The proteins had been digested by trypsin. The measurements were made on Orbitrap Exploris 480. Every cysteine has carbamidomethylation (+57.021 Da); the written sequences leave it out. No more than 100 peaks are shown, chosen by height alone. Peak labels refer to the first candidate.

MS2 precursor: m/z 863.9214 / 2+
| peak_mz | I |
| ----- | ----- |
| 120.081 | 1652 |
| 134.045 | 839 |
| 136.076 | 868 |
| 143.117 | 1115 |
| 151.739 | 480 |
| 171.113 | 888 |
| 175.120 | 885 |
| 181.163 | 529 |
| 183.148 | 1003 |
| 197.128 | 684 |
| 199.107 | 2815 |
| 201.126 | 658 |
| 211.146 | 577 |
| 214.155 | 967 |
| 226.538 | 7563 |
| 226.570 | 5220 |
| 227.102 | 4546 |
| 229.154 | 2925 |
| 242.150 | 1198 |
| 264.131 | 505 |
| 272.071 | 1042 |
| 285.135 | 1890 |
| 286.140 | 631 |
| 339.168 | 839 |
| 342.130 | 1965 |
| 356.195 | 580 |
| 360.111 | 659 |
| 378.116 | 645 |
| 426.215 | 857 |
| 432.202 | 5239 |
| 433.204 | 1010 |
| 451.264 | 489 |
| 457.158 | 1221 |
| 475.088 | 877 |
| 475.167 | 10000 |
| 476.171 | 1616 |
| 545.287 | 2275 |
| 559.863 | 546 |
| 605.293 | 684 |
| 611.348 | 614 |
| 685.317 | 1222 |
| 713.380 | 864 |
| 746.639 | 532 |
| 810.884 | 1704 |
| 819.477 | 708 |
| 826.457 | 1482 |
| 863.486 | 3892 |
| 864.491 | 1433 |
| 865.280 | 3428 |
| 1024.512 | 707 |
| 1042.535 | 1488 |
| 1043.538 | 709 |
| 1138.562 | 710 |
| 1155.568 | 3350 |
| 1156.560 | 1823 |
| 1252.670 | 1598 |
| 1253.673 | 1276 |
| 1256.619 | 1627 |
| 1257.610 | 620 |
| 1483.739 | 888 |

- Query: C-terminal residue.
  It is aspartate (D).

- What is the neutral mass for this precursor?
  A neutral mass of 1725.828 Da follows from (m/z − 1.00728) × 2.

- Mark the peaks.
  {"134.05": "y1", "378.12": "y3", "475.17": "y4", "285.14": "b2", "432.20": "b3", "545.29": "b4", "713.38": "b6", "826.46": "b7", "1042.54": "b9", "1252.67": "b11", "360.11": "y3-H2O", "457.16": "y4-H2O", "1024.51": "b9-H2O", "342.13": "int. PED", "120.08": "imm. F", "286.14": "b2 iso1", "433.20": "b3 iso1", "476.17": "y4 iso1", "1043.54": "b9 iso1", "1253.67": "b11 iso1"}

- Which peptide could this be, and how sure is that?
  * FHFIPALSEPLPEDD 99%

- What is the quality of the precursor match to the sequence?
  Referenced to the computed m/z of 863.9198, the error is +1.9 ppm.

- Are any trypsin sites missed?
  No site was missed.

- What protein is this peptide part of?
  Oxidoreductase (CBS1_01460, A0ABX5QQ87), residues 297 to 311.